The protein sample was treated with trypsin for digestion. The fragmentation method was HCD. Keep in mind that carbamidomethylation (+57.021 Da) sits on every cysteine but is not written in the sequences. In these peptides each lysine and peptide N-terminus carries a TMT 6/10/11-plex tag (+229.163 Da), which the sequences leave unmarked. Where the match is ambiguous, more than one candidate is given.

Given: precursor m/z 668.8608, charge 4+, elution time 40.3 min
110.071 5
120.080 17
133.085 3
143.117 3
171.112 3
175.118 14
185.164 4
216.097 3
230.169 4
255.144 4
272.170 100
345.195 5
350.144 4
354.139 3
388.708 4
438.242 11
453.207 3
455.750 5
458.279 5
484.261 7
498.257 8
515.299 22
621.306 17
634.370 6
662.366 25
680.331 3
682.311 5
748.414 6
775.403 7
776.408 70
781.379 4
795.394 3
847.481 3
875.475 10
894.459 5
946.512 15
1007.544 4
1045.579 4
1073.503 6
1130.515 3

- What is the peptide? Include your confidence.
  DIGFNVAVLLTNLSEHVPHDPR - 99%

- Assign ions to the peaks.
  175.118 y1, 272.170 y2, 621.306 y5, 1073.503 y9, 345.195 b1, 458.279 b2, 515.299 b3, 662.366 b4, 776.408 b5, 875.475 b6, 946.512 b7, 1045.579 b8, 255.144 y2-NH3, 634.370 a4, 748.414 a5, 847.481 a6, 143.117 internal IG-CO, 171.112 internal IG, 216.097 internal TN, 350.144 internal PHD, 354.139 internal SEH, 453.207 internal SEHV, 110.071 imm(H), 120.080 imm(F), 230.169 tag ion